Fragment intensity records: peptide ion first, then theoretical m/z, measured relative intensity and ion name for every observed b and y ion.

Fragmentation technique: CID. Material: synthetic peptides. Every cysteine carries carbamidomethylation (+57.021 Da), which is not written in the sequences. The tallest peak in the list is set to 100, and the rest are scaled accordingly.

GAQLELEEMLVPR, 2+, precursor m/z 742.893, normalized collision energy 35
257.124 1 b3
272.172 65 y2
370.208 5 b4
371.240 94 y3
372.707 1 y6(2+)
484.324 13 y4
499.251 5 b5
558.292 1 y9(2+)
612.335 9 b6
615.365 8 y5
678.863 6 y11(2+)
714.382 10 y12(2+)
870.420 5 b8
873.450 7 y7
986.534 8 y8
1001.461 14 b9
1114.545 100 b10
1115.577 46 y9
1213.613 96 b11
1310.666 2 b12

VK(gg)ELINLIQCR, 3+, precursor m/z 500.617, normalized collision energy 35
232.108 2 y3(2+)
288.650 7 y4(2+)
335.150 9 y2
342.214 2 b2
345.192 4 y5(2+)
349.216 3 b5(2+)
402.213 12 y6(2+)
406.237 9 b6(2+)
463.208 100 y3
519.321 20 b8(2+)
576.292 29 y4
579.819 1 y9(2+)
583.351 5 b9(2+)
584.340 4 b4
663.366 1 b10(2+)
689.376 6 y5
697.424 11 b5
803.419 3 y6
811.467 13 b6
924.551 12 b7

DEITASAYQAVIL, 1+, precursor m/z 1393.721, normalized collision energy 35
688.315 3 b7
706.413 2 y6
851.378 5 b8
864.483 2 y8
935.520 4 y9
979.437 7 b9
1036.567 5 y10
1050.474 31 b10
1149.542 96 b11
1262.626 100 b12
1278.694 2 y12

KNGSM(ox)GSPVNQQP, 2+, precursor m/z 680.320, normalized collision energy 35
243.145 2 b2
244.129 3 y2
372.188 2 y3
486.231 6 y4
534.234 5 b5
558.759 8 b11(2+)
585.299 1 y5
591.255 4 b6
622.788 100 b12(2+)
769.384 1 y7
826.405 2 y8
874.409 14 b9
973.441 2 y9
988.452 7 b10
1116.510 14 b11
1117.494 5 y11
1231.537 2 y12
1244.569 3 b12

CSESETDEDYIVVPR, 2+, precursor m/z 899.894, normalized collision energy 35
272.172 50 y2
371.240 100 y3
377.113 12 b3
431.245 3 y7(2+)
470.309 64 y4
495.766 5 y8(2+)
553.280 5 y9(2+)
583.393 35 y5
593.187 9 b5
603.804 7 y10(2+)
668.325 12 y11(2+)
694.235 6 b6
711.841 3 y12(2+)
746.456 15 y6
776.362 10 y13(2+)
809.262 9 b7
819.878 13 y14(2+)
861.483 18 y7
938.304 2 b8
990.525 22 y8
1053.331 12 b9
1105.552 22 y9
1206.600 33 y10
1216.395 21 b10
1329.479 29 b11
1335.643 5 y11
1422.675 15 y12
1428.547 79 b12
1527.616 88 b13
1551.717 3 y13
1624.668 6 b14
1638.749 2 y14

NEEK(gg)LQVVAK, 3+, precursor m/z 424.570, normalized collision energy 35
147.113 6 y1
208.647 4 y4(2+)
218.150 14 y2
244.093 30 b2
272.676 13 y5(2+)
308.140 8 b4(2+)
317.218 46 y3
329.218 13 y6(2+)
364.682 46 b5(2+)
373.135 17 b3
416.287 100 y4
428.712 2 b6(2+)
450.287 15 y7(2+)
478.246 23 b7(2+)
514.809 74 y8(2+)
527.780 23 b8(2+)
544.345 58 y5
563.299 11 b9(2+)
579.330 31 y9(2+)
615.273 7 b4
657.429 10 y6
728.357 9 b5
856.416 3 b6

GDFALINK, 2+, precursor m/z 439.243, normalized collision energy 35
147.113 5 y1
173.056 16 b2
244.166 8 y4(2+)
261.156 31 y2
320.124 27 b3
353.218 94 y6(2+)
374.240 100 y3
391.161 33 b4
410.732 10 y7(2+)
487.324 89 y4
504.245 59 b5
558.361 64 y5
617.329 30 b6
705.429 51 y6
731.372 8 b7

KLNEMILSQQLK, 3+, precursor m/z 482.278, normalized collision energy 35
147.113 5 y1
242.186 3 b2
243.140 3 b4(2+)
258.661 1 y4(2+)
260.197 5 y2
302.177 15 y5(2+)
308.660 4 b5(2+)
356.229 4 b3
358.719 81 y6(2+)
365.202 37 b6(2+)
388.255 11 y3
415.261 12 y7(2+)
421.744 67 b7(2+)
465.260 38 b8(2+)
485.272 3 b4
516.314 23 y4
529.289 5 b9(2+)
593.318 19 b10(2+)
602.324 4 y10(2+)
603.346 100 y5
616.312 60 b5
649.860 48 b11(2+)
658.866 4 y11(2+)
716.430 58 y6
729.396 86 b6
829.514 5 y7
842.480 10 b7